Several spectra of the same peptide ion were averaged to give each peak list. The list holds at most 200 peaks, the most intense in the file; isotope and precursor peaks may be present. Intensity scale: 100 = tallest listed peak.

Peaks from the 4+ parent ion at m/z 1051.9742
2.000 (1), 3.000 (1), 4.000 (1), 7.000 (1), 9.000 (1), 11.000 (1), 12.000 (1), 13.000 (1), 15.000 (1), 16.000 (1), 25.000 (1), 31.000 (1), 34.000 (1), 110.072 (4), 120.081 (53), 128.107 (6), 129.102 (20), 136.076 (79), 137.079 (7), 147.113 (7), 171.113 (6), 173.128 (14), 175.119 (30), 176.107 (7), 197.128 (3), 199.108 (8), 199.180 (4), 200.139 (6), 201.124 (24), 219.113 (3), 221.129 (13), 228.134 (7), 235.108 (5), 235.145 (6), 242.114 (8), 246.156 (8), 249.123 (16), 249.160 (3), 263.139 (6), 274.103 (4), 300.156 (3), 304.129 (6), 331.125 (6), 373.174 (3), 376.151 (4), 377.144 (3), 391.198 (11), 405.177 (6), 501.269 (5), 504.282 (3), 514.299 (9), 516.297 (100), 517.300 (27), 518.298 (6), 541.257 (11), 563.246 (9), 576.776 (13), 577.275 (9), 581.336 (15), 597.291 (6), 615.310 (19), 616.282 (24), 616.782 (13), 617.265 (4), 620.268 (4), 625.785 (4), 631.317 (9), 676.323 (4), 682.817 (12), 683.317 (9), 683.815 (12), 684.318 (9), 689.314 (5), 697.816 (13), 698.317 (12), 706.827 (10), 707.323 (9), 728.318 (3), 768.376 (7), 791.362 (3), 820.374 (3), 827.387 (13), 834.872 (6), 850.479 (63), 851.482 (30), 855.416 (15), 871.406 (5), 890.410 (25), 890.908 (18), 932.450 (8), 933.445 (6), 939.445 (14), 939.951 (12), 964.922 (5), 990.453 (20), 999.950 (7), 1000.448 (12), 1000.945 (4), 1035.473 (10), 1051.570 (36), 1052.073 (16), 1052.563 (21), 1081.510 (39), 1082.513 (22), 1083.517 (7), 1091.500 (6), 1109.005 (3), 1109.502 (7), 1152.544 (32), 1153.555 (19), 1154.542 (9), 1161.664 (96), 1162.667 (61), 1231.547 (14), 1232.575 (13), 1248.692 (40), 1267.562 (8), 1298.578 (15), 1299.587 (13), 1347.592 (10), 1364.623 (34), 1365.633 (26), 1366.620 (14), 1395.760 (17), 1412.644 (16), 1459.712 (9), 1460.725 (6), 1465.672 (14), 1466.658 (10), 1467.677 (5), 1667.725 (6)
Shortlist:
#1 VTGDKNPDYTGTYVFTNDFAALM[+15.9949]SDTPDAPESHDPLMR (prob. 99%)
Chemical formula: C182H270N46O65S2 | Calculated mass: 4203.8678 Da | Intensity explained: 59% | Bond coverage: 23 of 37 | Protein match: Galactose-1-phosphate uridylyltransferase (galT, P09148) | Protein positions: 61-98 | Taxon: Escherichia coli | Order not shown by the fragments: V1-T2, G3-D4, P7-D8, G11-Y13, F15-D18, A21-M23, S24-D25, P30-E31, P35-M37
Ions assigned: 110.072 = H immonium, 120.081 = F immonium, 136.076 = Y immonium, 137.079 = Y immonium M+1, 171.113 = int. TP-CO, 173.128 = a2, 175.119 = y1, 199.108 = int. TP, 201.124 = b2, 219.113 = int. FA, 221.129 = int. FT-CO, 235.145 = int. YV-CO, 249.123 = int. FT, 263.139 = int. YV, 274.103 = int. TGD, 331.125 = int. TND, 373.174 = b4, 376.151 = int. PDY, 377.144 = int. NDF, 405.177 = int. DFAA, 501.269 = b5, 516.297 = y4, 517.300 = y4 M+1, 518.298 = y4 M+2, 541.257 = y9 2+, 576.776 = y10 2+, 577.275 = y10 2+ M+1, 597.291 = b6-H2O, 615.310 = b6, 616.282 = b12-H2O 2+, 616.782 = b12-H2O 2+ M+1, 625.785 = y11-NH3 2+, 631.317 = y5, 682.817 = y12 2+, 683.317 = y12 2+ M+1, 683.815 = y12 2+ M+2, 684.318 = y12 2+ M+3, 697.816 = b13-H2O 2+, 698.317 = b13-H2O 2+ M+1, 706.827 = b13 2+, 707.323 = b13 2+ M+1, 768.376 = y6, 827.387 = b8, 855.416 = y7, 871.406 = b16-H2O 2+, 990.453 = b9, 999.950 = y18 2+, 1000.448 = y18 2+ M+1, 1000.945 = y18 2+ M+2, 1035.473 = y19 2+, 1081.510 = y9, 1082.513 = y9 M+1, 1083.517 = y9 M+2, 1091.500 = b10, 1109.005 = y20 2+, 1109.502 = y20 2+ M+1, 1152.544 = y10, 1153.555 = y10 M+1, 1154.542 = y10 M+2, 1231.547 = b12-H2O, 1267.562 = y11, 1347.592 = y24 2+, 1364.623 = y12, 1365.633 = y12 M+1, 1366.620 = y12 M+2, 1412.644 = b13, 1465.672 = y13, 1466.658 = y13 M+1, 1467.677 = y13 M+2, 1667.725 = y15

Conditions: Species: Escherichia coli. Fragmentation method: HCD.